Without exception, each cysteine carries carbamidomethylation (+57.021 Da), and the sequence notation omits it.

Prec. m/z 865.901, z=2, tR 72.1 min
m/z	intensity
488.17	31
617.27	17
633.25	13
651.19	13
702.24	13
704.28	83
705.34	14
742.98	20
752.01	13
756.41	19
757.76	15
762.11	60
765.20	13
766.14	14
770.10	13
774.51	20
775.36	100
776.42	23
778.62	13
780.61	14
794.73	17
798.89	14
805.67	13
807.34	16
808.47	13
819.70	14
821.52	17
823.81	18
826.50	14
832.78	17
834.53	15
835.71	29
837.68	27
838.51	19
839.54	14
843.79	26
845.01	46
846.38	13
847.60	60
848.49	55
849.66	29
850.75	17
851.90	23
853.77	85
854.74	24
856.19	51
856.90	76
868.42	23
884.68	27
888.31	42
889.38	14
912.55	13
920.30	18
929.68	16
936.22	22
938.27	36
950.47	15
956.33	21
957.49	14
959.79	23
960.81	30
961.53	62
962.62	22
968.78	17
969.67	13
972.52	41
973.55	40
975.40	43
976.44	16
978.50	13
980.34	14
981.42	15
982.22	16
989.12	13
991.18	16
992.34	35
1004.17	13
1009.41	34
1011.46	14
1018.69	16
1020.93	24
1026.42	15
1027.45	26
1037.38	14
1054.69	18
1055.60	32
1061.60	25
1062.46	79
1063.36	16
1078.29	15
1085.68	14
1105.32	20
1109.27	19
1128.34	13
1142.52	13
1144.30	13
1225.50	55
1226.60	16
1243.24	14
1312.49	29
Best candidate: MDATSYSSIASEFGVR[+10.0083]
Probability correct: 99%
Modified residues: a heavy SILAC label on R16
Molecular formula: C67[13C]6H113N15[15N]4O27S
Backbone bonds with an ion: 9 of 15
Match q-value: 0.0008
Stretches of unproven order: M1-T4, F13-R16
Annotation:
m/z 488.17: y4
m/z 617.27: y5
m/z 651.19: b6-H2O
m/z 704.28: y6
m/z 705.34: y6 13C
m/z 775.36: y7
m/z 776.42: y7 13C
m/z 856.90: precursor-H2O²⁺
m/z 888.31: y8
m/z 889.38: y8 13C
m/z 938.27: b9-H2O
m/z 956.33: b9
m/z 957.49: b9 13C
m/z 975.40: y9
m/z 976.44: y9 13C
m/z 1062.46: y10
m/z 1063.36: y10 13C
m/z 1225.50: y11
m/z 1226.60: y11 13C
m/z 1312.49: y12

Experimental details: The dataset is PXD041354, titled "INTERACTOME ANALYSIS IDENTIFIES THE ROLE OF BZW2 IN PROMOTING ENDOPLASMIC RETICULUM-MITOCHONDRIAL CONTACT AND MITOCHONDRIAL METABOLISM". Sample from Homo sapiens. Sample conditions: strain: HEK293; material: cells; genotype: stable BZW2 expression; extract: anti-FLAG immunoprecipitation. Enzymatic digestion was performed using trypsin. MS/MS on Orbitrap Fusion, fragmentation by CID. Fragment tolerance: 0.5 m/z.